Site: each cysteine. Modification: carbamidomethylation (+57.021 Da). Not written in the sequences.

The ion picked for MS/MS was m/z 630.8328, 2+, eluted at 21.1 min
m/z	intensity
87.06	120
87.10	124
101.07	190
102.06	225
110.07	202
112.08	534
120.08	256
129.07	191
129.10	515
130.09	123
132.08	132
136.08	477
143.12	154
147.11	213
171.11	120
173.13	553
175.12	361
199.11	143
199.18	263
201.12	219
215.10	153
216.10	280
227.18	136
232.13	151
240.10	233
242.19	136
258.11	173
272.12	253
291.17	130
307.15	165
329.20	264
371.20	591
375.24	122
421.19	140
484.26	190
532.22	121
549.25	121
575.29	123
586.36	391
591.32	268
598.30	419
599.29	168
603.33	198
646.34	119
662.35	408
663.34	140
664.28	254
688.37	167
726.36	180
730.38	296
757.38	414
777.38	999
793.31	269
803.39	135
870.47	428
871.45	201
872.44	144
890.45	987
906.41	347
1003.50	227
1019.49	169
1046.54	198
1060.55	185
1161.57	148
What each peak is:
175.12 → y1
375.24 → y3
591.32 → y5
662.35 → y6
777.38 → y7
890.45 → y8
1046.54 → y9
1161.57 → y10
215.10 → b2
371.20 → b3
599.29 → b5
757.38 → b7
872.44 → y8-H2O
102.06 → Imm-E
Leading candidate: VDK[Formyl]LDASESLR - 90%
Formula: C52H89N15O21; Theoretical neutral mass: 1259.6357 Da; Backbone bonds with an ion: 9 of 10; Source protein: Clathrin heavy chain 1 (CLTC, Q00610); Position in protein: 1610-1620; Organism: Homo sapiens; Precursor neutral mass: 1259.651 Da

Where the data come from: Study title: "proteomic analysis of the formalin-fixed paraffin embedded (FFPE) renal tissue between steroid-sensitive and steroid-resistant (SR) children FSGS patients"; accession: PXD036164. The sample material stems from Homo sapiens. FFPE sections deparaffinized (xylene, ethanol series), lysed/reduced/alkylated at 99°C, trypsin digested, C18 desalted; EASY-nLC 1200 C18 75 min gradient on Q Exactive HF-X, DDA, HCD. Sample conditions: material: kidney biopsy, formalin-fixed paraffin-embedded; clinical group: focal segmental glomerulosclerosis (children). Peptides were generated by digestion with trypsin. Fragmentation was done with HCD.